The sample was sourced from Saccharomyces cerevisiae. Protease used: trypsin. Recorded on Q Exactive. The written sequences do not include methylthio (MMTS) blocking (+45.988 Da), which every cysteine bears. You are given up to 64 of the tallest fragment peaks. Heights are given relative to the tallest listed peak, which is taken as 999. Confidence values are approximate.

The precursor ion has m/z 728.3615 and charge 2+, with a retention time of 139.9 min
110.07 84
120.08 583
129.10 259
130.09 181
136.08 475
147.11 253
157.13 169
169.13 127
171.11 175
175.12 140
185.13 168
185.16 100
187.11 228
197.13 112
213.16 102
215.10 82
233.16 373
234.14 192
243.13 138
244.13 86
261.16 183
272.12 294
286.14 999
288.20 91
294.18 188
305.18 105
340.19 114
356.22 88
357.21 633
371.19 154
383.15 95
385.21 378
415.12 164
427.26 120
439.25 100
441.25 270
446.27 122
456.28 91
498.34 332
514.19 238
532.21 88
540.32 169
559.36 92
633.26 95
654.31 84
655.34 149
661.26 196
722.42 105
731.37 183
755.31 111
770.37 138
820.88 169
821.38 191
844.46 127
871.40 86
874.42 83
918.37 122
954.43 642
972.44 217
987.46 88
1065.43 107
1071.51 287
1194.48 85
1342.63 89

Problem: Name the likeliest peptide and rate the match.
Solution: LGDVVW(ox)DDVFFK (prob. 0.90)

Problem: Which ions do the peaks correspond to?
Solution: 120.08: immonium F; 129.10: y1-H2O; 130.09: y1-NH3; 147.11: y1; 171.11: b2; 272.12: internal-GDV; 286.14: b3; 294.18: y2; 357.21: a4; 371.19: internal-GDVV; 385.21: b4; 441.25: y3; 532.21: internal-VW(ox)DD; 655.34: y5; 770.37: y6; 954.43: y7-H2O; 972.44: y7; 1071.51: y8; 1342.63: y11

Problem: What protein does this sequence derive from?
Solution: 1,3-beta-glucan synthase component FKS1 (FKS1, P38631), residues 426 to 437.